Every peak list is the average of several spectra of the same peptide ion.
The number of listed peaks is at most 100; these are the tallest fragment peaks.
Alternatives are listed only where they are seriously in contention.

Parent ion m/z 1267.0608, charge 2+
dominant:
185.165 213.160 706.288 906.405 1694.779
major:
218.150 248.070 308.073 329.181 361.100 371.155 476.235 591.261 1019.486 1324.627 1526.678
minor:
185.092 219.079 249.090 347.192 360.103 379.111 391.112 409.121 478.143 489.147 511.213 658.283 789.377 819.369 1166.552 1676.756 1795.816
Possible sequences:
  LVMSC[+57.0215]M[+15.9949]TPASDGTFISIDDEEAK | 60%
  LVM[+15.9949]SC[+57.0215]MTPASDGTFISIDDEEAK | 40%
Assigned peaks for the leading candidate: a2 (185.165) | b2 (213.160) | y2 (218.150) | MS internal (219.079) | SC[+57.0215] internal (248.070) | M[+15.9949]T internal (249.090) | C[+57.0215]M[+15.9949] internal (308.073) | y3-H2O (329.181) | y3 (347.192) | DDE internal (360.103) | MSC[+57.0215]-H2O internal (361.100) | PASD internal (371.155) | MSC[+57.0215] internal (379.111) | C[+57.0215]M[+15.9949]T-H2O internal (391.112) | C[+57.0215]M[+15.9949]T internal (409.121) | y4 (476.235) | DDEE internal (489.147) | b5 (591.261) | y6 (706.288) | y7 (819.369) | y8 (906.405) | y9 (1019.486) | y10 (1166.552) | y12 (1324.627) | y14 (1526.678) | y16-H2O (1676.756) | y16 (1694.779) | y17 (1795.816)

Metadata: Taxon: Escherichia coli. Fragment ions were generated by HCD.